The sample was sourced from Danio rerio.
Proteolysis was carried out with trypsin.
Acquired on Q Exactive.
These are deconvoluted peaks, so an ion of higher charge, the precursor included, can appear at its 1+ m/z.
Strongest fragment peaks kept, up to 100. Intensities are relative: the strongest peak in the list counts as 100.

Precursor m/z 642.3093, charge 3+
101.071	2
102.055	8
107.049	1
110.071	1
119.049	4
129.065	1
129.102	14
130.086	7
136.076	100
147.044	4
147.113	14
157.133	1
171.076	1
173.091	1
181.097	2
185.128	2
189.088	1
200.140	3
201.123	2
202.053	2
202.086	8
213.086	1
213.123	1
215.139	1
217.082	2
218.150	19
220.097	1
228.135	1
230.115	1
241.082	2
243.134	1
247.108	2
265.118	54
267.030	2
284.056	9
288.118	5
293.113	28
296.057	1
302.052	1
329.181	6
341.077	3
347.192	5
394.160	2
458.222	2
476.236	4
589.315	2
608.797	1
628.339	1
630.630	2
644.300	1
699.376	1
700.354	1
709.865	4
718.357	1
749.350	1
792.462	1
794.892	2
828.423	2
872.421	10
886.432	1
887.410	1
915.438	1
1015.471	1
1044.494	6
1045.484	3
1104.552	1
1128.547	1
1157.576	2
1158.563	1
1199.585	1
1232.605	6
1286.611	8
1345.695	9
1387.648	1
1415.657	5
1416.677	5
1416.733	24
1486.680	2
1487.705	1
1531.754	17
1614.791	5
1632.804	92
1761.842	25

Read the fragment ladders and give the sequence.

For precursor m/z 642.3093 and charge 3+: neutral mass 1923.906 Da.

Starting from water plus a proton (19.018), the y series reads from the C-terminus:
y1 147.113: +128.095 = K
y2 218.150: +71.037 = A
y3 347.192: +129.042 = E
y4 476.236: +129.044 = E
y5 589.315: +113.079 = L/I
y6 718.357: +129.042 = E
y? 1104.552: +386.195 = an unread stretch
y? 1232.605: +128.053 = Q
y? 1345.695: +113.090 = L/I
y? 1416.733: +71.038 = A
y? 1531.754: +115.021 = D
y? 1632.804: +101.050 = T
y? 1761.842: +129.038 = E
Remaining mass between the last y ion and MH+: 163.07 = Y

The b series is read from the N-terminus and starts from a proton (1.007):
b2 293.113: +292.106 = a gap that could be E + Y
b3 394.160: +101.047 = T

Putting the steps together: YETDALQ[386.195]ELEEAK. This is not a full sequence. L is written for L/I.

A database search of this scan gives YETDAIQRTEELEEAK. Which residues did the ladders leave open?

Gap 386.195 -> RTE (386.191)
Calculated mass 1923.906 Da; observed 1923.906 Da.

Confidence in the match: very strong
Fragment annotation: 147.113 is y1; 218.150 is y2; 347.192 is y3; 476.236 is y4; 589.315 is y5; 718.357 is y6; 1104.552 is y9; 1232.605 is y10; 1345.695 is y11; 1416.733 is y12; 1531.754 is y13; 1632.804 is y14; 1761.842 is y15; 293.113 is b2; 394.160 is b3; 129.102 is y1-H2O; 130.086 is y1-NH3; 200.140 is y2-H2O; 201.123 is y2-NH3; 329.181 is y3-H2O; 458.222 is y4-H2O; 700.354 is y6-H2O; 1614.791 is y14-H2O; 872.421 is y15-H2O++; 265.118 is a2; 157.133 is internal AI-CO; 185.128 is internal AI; 189.088 is internal TD-CO; 215.139 is internal EL-CO; 217.082 is internal TD; 243.134 is internal EL; 288.118 is internal TDA; 101.071 is immonium Q; 102.055 is immonium E; 136.076 is immonium Y